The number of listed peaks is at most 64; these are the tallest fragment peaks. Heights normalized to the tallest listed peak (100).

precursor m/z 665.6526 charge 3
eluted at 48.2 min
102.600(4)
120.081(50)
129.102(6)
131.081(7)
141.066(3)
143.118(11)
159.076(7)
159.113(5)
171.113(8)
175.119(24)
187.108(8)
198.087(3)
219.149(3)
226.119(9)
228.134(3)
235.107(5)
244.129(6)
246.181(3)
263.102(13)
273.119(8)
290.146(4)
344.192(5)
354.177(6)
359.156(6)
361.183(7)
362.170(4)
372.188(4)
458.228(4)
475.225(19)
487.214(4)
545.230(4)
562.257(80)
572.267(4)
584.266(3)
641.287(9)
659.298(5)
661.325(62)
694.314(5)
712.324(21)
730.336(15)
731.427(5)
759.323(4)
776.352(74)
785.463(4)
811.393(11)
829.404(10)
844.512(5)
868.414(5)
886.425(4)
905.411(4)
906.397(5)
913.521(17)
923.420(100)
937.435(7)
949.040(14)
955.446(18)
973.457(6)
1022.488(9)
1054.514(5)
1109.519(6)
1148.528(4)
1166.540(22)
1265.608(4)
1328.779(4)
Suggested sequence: GTGGVDTAAVGSVFDVSNADR 0.99
Modified residues: none; Elemental formula: C82H131N25O33; Precursor mass error: +0.9 ppm; Matched intensity: 86%; Cleavages seen: 17 of 20; Protein: Creatine kinase M-type (CKM, P06732); Protein positions: 321-341; Precursor neutral mass: 1993.936 Da; Stretches of unproven order: G1-T2, T7-A8
Fragment ions:
102.600(4) n/a
120.081(50) immonium F
129.102(6) n/a
131.081(7) a2
141.066(3) b2-H2O
143.118(11) n/a
159.076(7) b2
159.113(5) int(SV-CO)
171.113(8) n/a
175.119(24) y1
187.108(8) int(SV)
198.087(3) b3-H2O
219.149(3) n/a
226.119(9) int(TAA-H2O)
228.134(3) n/a
235.107(5) int(FD-CO)
244.129(6) int(TAA)
246.181(3) n/a
263.102(13) int(FD)
273.119(8) b4
290.146(4) y2
344.192(5) a5
354.177(6) b5-H2O
359.156(6) int(DTAA)
361.183(7) y3
362.170(4) int(VFD)
372.188(4) b5
458.228(4) n/a
475.225(19) y4
487.214(4) b6
545.230(4) y5-NH3
562.257(80) y5
572.267(4) n/a
584.266(3) n/a
641.287(9) b8-H2O
659.298(5) b8
661.325(62) y6
694.314(5) n/a
712.324(21) b9-H2O
730.336(15) b9
731.427(5) n/a
759.323(4) y7-NH3
776.352(74) y7
785.463(4) n/a
811.393(11) b10-H2O
829.404(10) b10
844.512(5) n/a
868.414(5) b11-H2O
886.425(4) b11
905.411(4) y8-H2O
906.397(5) y8-NH3
913.521(17) n/a
923.420(100) y8
937.435(7) n/a
949.040(14) n/a
955.446(18) b12-H2O
973.457(6) b12
1022.488(9) y9
1054.514(5) b13-H2O
1109.519(6) y10
1148.528(4) y11-H2O
1166.540(22) y11
1265.608(4) y12
1328.779(4) n/a
Probably co-isolated: VAGAQIQGAKEVLASDLVVK [z=3] - b2 at 171.113, b3 at 228.134, y2 at 246.181, y7 at 731.427, y8 at 844.512, y13 at 1328.779

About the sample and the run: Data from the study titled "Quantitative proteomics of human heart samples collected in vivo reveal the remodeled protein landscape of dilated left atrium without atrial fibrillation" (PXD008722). Species of origin: Homo sapiens. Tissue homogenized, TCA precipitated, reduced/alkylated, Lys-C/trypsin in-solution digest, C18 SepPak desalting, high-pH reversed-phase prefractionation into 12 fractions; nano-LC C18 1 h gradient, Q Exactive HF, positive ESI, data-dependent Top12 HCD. Conditions of this sample: material: right atrium biopsy; clinical group: mitral valve regurgitation; fraction: 10. The digesting enzyme was trypsin. The peptide ions were fragmented by HCD.